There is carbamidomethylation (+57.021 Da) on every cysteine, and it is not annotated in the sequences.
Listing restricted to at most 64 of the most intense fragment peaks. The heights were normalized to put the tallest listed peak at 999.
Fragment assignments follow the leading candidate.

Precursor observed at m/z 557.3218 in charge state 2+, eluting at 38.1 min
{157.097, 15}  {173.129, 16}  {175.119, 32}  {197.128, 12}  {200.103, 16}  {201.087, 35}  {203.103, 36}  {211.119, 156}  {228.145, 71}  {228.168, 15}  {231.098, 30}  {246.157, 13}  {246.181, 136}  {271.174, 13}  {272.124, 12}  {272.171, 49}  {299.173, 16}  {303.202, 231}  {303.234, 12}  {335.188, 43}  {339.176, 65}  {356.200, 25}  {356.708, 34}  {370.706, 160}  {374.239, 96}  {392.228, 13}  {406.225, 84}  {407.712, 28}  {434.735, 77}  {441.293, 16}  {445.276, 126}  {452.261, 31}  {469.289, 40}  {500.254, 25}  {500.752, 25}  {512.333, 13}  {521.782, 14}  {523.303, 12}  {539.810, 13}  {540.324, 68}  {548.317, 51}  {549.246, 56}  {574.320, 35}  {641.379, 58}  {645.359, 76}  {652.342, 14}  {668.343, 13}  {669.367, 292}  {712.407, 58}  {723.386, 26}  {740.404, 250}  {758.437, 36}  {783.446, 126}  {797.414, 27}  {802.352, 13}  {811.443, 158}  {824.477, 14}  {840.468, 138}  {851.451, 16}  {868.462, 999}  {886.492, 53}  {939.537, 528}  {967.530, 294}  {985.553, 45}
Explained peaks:
- y2 +VK, 246.181
- y3 +G, 303.202
- y4 +A, 374.239
- y5 +A, 445.276
- y6 +E, 574.320
- y7 +A, 645.359
- y8 +L, 758.437
- y9 +Q, 886.492
- b2 +AR, 228.145
- b3 +Q, 356.200
- b4 +L, 469.289
- b5 +A, 540.324
- b6 +E, 669.367
- b6++, 335.188
- b7 +A, 740.404
- b7++, 370.706
- b8 +A, 811.443
- b8++, 406.225
- b9 +G, 868.462
- b9++, 434.735
- b10 +V, 967.530
- y2-H2O, 228.168
- b2-NH3, 211.119
- b3-NH3, 339.176
- b4-NH3, 452.261
- b5-NH3, 523.303
- b6-NH3, 652.342
- a4, 441.293
- a5, 512.333
- a7, 712.407
- a8, 783.446
- a9, 840.468
- a10, 939.537
- precursor-H2O++, 548.317
- GV internal, 157.097
- AAG internal, 200.103
- AE internal, 201.087
- AEA internal, 272.124
- AAGV internal, 299.173
Possible identities:
1. ARQLAEAAGVK (0.99)
Formula: C47H84N16O15 | Calculated mass: 1112.6302 Da | Intensity explained: 88% | Backbone bonds with an ion: 9 of 10 | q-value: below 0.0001 | Measured neutral mass: 1112.629 Da | Residues the ladder does not order: A1-R2

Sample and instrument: Species in the dataset: Alteromonas macleodii and Ruegeria pomeroyi DSS-3. Sample conditions: strain: DSS-3; material: cells; medium: acetate. Cleaved with trypsin. Instrument used: Orbitrap Fusion.